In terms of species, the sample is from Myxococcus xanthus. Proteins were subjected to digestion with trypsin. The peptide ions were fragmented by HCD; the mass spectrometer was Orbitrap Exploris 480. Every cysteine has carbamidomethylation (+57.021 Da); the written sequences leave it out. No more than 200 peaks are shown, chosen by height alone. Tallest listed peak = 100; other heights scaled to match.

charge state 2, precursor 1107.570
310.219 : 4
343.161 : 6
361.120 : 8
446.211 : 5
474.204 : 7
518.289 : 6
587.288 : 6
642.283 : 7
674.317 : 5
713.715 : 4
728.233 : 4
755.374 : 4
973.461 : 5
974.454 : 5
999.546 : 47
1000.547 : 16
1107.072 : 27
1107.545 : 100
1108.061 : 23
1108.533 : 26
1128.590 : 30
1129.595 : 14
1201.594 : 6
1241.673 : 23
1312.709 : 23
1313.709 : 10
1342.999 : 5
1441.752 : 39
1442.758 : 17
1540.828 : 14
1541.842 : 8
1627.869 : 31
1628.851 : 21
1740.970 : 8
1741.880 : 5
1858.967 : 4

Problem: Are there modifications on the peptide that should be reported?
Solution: Nope.

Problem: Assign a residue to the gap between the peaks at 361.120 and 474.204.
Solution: Taking the difference yields 113.084, in agreement with leucine or isoleucine (L/I), residue mass 113.084.

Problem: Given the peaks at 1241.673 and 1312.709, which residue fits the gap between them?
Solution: The interval measures 71.036 and matches alanine (A), residue mass 71.037.

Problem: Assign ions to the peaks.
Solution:
343.16,int(GGDI)
361.12,b4
474.20,b5
518.29,y4
587.29,b6
674.32,b7
755.37,b8-H2O
973.46,b10
999.55,y9
1000.55,y9 iso1
1128.59,y10
1129.60,y10 iso1
1241.67,y11
1312.71,y12
1313.71,y12 iso1
1441.75,y13
1442.76,y13 iso1
1540.83,y14
1541.84,y14 iso1
1627.87,y15
1740.97,y16

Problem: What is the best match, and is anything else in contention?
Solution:
1. MGGDILSVEALEPEALATELR - confident, 99%

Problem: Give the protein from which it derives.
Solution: Daunorubicin resistance ABC transporter, ATP-binding subunit (MXAN_5317, Q1D1K5), residues 236 to 256.